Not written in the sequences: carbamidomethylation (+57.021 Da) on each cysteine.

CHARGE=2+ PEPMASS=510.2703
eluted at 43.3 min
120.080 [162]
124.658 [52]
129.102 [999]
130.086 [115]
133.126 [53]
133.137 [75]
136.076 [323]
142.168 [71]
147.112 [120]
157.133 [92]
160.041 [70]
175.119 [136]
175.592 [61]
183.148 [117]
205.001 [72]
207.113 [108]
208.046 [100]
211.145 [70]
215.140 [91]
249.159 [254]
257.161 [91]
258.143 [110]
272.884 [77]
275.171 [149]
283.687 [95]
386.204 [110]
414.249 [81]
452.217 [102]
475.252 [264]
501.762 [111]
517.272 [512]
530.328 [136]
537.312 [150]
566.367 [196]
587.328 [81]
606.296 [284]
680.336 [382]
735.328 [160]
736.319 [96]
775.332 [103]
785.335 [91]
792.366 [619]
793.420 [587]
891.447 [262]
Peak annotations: 129.102 [y1-H2O], 130.086 [y1-NH3], 147.112 [y1], 211.145 [b2-NH3], 257.161 [y2-H2O], 258.143 [y2-NH3], 275.171 [y2], 386.204 [y3-H2O], 414.249 [b3], 475.252 [y4], 501.762 [parent-NH3²⁺], 606.296 [y5], 775.332 [y6-NH3], 792.366 [y6], 891.447 [y7]
Matches: {"KVWMAEQK": "99%"}
Modified residues: none
Chemical formula: C46H74N12O12S
Calculated mass: 1018.5270 Da
Precursor error: -0.9 ppm
Bond coverage: 6 of 7
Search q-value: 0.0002
Protein: Corepressor interacting with RBPJ 1 (CIR1, Q86X95)
Position in protein: 24-31
Measured neutral mass: 1018.526 Da
Residues whose order the peaks leave open: A5-E6

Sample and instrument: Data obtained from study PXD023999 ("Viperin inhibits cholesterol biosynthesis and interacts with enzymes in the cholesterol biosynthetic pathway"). The sample is from Homo sapiens. Conditions of this sample: strain: HEK293T; material: cells; genotype: 3x-FLAG empty vector; treatment: anti-FLAG pull-down; extract: anti-FLAG immunoprecipitation. The digestion used trypsin. Mass spectrometer Orbitrap Fusion, fragmentation HCD.